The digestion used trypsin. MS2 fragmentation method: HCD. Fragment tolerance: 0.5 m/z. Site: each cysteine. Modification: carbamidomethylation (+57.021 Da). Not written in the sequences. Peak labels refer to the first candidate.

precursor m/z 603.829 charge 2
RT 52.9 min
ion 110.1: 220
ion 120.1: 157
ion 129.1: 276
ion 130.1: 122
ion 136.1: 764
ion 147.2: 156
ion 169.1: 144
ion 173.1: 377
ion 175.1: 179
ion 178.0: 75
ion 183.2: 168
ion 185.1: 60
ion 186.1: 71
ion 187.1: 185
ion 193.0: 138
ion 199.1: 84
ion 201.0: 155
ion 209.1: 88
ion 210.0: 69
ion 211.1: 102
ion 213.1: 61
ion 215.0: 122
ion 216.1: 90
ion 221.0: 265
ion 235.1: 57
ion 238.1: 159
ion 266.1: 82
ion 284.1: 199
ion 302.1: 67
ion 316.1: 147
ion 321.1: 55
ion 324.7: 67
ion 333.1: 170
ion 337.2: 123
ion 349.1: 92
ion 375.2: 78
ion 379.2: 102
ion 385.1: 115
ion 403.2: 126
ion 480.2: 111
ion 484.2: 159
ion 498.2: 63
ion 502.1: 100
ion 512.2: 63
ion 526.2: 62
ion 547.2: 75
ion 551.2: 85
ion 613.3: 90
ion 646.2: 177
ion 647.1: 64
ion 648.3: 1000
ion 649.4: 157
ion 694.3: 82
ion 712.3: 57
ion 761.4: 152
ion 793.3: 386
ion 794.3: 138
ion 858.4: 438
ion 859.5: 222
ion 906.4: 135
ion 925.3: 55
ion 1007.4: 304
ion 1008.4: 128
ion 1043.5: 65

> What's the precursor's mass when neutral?
With 1.00728 as the proton mass, (m/z − 1.00728) × 2 = 1205.643 Da.

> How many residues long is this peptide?
A total of 11 residues.

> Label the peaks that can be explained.
147.2 -> y1 +K; 333.1 -> y3 +SV; 480.2 -> y4 +F; 551.2 -> y5 +A; 648.3 -> y6 +P; 324.7 -> y6^2+; 761.4 -> y7 +L; 858.4 -> y8 +P; 221.0 -> b2 +YG; 349.1 -> b3 +Q; 129.1 -> y1-18; 193.0 -> a2; 321.1 -> a3; 120.1 -> immonium F; 649.4 -> y6 iso1; 859.5 -> y8 iso1

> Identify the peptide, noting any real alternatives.
YGQPLPAFSVK (firm, 99%)

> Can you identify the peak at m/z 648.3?
m/z 648.3: y6, the last 6 residues (PAFSVK), charge 1+.